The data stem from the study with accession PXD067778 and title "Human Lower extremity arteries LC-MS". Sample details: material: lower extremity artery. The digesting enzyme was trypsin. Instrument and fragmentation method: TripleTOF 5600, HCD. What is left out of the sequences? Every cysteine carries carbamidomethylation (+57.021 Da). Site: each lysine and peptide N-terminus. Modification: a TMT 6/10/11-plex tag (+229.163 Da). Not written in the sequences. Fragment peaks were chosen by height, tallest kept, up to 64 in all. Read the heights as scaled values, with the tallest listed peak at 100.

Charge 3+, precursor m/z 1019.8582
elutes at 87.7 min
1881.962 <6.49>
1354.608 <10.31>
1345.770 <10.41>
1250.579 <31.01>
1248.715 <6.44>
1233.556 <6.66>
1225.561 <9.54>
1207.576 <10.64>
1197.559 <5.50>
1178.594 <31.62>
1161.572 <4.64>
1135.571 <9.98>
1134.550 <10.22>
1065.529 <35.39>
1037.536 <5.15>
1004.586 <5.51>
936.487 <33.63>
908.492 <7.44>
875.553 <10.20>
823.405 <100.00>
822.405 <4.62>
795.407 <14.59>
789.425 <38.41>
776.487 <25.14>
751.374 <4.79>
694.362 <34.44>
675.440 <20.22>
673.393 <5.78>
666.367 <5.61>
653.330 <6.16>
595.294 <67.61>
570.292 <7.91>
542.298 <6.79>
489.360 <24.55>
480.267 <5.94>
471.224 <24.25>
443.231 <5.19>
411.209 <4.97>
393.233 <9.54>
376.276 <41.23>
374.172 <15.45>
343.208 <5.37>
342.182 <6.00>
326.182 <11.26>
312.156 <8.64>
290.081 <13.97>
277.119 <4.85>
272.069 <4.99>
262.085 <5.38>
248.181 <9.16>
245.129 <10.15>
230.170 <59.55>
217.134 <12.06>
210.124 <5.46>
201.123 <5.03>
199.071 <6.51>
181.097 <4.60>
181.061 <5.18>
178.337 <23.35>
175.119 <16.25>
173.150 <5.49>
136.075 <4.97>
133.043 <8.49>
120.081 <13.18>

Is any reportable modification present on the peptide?
Nope.

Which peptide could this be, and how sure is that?
YSDVELECEVTGTPPFEVTWLK [0.99]

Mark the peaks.
imm. F (120.081), imm. C(cam) (133.043), imm. Y (136.075), VT internal (201.123), PF-CO internal (217.134), whole tag (230.170), PF internal (245.129), EC-CO internal (262.085), EC-H2O internal (272.069), FE internal (277.119), EC internal (290.081), PPF internal (342.182), PFE internal (374.172), y1 (376.276), b1 (393.233), TPPF internal (443.231), PPFE internal (471.224), b2 (480.267), y2 (489.360), PPFEV internal (570.292), b3 (595.294), a4 (666.367), y9++ (673.393), y3 (675.440), b4 (694.362), y4 (776.487), a5 (795.407), b5 (823.405), y5 (875.553), y14-NH3++ (908.492), b6 (936.487), a7 (1037.536), b7 (1065.529), a8 (1197.559), b8 (1225.561), y8 (1248.715), y9 (1345.770), b9 (1354.608)

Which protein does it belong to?
Titin (TTN, Q8WZ42), residues 5896 to 5917.

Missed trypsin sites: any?
Count: 0.